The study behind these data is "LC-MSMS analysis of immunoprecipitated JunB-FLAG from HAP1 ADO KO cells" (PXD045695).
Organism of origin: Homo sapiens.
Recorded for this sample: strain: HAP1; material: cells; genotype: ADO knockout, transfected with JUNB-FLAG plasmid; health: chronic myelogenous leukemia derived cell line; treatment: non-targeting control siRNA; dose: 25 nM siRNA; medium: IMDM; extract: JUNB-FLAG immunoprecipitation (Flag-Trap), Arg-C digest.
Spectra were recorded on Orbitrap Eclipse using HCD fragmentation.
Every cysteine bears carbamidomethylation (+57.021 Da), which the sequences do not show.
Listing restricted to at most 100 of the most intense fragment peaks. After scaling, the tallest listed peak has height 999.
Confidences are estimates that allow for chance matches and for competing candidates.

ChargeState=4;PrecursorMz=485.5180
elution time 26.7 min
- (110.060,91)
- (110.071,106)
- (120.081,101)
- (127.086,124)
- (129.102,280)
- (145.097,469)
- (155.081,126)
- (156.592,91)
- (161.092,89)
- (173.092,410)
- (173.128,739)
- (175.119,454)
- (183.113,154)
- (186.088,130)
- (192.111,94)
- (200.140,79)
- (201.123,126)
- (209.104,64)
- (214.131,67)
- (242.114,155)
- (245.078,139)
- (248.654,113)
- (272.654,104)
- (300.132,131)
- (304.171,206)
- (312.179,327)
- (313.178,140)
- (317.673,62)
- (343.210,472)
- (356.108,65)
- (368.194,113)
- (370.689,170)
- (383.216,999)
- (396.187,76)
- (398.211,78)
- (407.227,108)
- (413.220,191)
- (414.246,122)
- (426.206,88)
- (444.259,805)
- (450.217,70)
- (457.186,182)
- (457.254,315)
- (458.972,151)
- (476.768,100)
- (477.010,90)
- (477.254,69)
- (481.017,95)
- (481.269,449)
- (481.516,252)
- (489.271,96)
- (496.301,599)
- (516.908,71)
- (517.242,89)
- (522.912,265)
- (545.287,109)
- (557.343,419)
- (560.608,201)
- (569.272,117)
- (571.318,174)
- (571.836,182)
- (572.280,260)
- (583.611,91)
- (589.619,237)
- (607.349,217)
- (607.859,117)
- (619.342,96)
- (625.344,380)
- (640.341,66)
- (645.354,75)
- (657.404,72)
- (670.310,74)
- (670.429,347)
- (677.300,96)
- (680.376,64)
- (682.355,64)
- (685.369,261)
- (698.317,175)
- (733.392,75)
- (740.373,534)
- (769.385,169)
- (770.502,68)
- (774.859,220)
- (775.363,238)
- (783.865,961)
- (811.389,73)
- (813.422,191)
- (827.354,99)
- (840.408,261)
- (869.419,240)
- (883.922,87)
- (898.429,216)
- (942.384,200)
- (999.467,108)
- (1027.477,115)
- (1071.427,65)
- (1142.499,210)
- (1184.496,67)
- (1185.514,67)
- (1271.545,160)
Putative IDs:
1. QVSKHAFSLKQLDNPAR - high, 99%
PTMs: none; Elemental formula: C85H139N27O25; Precursor error: -0.3 ppm; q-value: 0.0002; Protein: Ubiquitin carboxyl-terminal hydrolase 5 (USP5, P45974); Location: 175-191
Peak identities: 343.210: y3, 175.119: y1, 481.269: prec-NH3++++, 457.254: y4, 685.369: y6, 572.280: y5, 481.516: prec-NH3++++ isotope, 813.422: y7, 571.318: y10++, 110.071: H immonium, 120.081: F immonium, 619.342: b11-NH3++, 481.017: prec-H2O++++, 200.140: a2, 398.211: y7-H2O++, 733.392: b13-NH3++, 680.376: y12++, 317.673: b6-NH3++
Probable co-eluting peptide: ATSLGRPEEEEDELAHR/4 at m/z 485.48, with 173.092: b2, 312.179: y2, 383.216: y3, 496.301: y4, 625.344: y5, 740.373: y6, 869.419: y7